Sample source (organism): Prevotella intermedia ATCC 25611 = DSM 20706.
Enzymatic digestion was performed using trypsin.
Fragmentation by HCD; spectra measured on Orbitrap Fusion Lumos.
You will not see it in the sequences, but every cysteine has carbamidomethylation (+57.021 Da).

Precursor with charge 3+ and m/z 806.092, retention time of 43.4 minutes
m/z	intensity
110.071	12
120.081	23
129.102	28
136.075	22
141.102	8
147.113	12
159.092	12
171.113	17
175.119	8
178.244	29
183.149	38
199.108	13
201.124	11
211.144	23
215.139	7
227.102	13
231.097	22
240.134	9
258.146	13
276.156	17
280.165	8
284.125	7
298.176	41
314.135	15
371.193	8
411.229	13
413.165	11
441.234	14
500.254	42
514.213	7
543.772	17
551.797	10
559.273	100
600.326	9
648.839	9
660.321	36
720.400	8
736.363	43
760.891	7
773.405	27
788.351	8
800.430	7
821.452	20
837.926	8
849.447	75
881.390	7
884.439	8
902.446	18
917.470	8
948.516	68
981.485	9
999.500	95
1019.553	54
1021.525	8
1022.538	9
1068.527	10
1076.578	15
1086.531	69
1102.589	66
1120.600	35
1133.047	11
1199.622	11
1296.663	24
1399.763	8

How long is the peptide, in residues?
Its length is 23 residues.

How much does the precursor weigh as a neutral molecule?
First m/z − 1.00728, then × 3: 2415.254 Da.

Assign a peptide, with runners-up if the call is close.
1. VAEALHDIVATPISPELTPADEK (prob. 0.99)

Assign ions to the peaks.
110.071: immonium H
129.102: y1-H2O
147.113: y1
171.113: b2
183.149: internal PI-CO
199.108: internal TP
201.124: internal IS
211.144: internal PI
215.139: internal LT
227.102: internal PE
258.146: y2-H2O
276.156: y2
280.165: internal PIS-H2O
284.125: internal PAD
298.176: internal PIS
314.135: internal SPE
371.193: b4
413.165: internal PADE
441.234: internal PELT
500.254: y9++
543.772: y10++
551.797: b11-H2O++
559.273: y5
600.326: b12-H2O++
648.839: y12++
660.321: y6
736.363: b7
773.405: y7
821.452: a8
849.447: b8
884.439: y8-H2O
902.446: y8
948.516: b9
981.485: y9-H2O
999.500: y9
1019.553: b10
1068.527: y10-H2O
1086.531: y10
1102.589: b11-H2O
1120.600: b11
1199.622: y11
1296.663: y12
1399.763: b14-H2O

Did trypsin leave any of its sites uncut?
None.

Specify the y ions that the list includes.
y1, y2, y5, y6, y7, y8, y9, y10, y11 and y12.